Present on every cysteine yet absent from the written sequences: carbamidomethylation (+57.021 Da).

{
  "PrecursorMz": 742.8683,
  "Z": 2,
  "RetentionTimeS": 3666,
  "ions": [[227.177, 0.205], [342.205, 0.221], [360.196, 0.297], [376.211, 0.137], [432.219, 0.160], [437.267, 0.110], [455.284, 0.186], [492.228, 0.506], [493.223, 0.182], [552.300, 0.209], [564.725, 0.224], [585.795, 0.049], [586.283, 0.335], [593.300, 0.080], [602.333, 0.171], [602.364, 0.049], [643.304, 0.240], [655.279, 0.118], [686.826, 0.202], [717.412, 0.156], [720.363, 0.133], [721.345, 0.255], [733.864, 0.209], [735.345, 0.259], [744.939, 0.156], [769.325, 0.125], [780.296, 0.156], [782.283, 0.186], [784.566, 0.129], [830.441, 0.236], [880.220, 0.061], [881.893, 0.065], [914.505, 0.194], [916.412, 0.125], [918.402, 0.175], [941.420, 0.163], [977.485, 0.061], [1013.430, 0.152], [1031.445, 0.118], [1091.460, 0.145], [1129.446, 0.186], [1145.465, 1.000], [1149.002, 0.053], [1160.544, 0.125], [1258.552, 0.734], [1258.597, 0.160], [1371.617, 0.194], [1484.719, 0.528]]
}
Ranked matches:
1. ILIDNFNYEDTK: 0.99
Modifications: none | Monoisotopic mass: 1483.7195 Da | Precursor error: +1.7 ppm | Measured neutral mass: 1483.722 Da
Matched peaks: {"227.177": "b2", "437.267": "b4-H2O", "455.284": "b4", "492.228": "y4", "552.300": "b5-NH3", "564.725": "y9-NH3++", "655.279": "y5", "733.864": "precursor-H2O++", "769.325": "y6", "830.441": "b7", "916.412": "y7", "1013.430": "y8-NH3", "1145.465": "y9", "1258.552": "y10", "1371.617": "y11", "1484.719": "precursor"}

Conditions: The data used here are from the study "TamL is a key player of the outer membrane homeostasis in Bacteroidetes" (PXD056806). Sample from Flavobacterium johnsoniae. Conditions of this sample: medium: CYE medium. Enzyme used for proteolysis: trypsin. Measured on timsTOF Pro.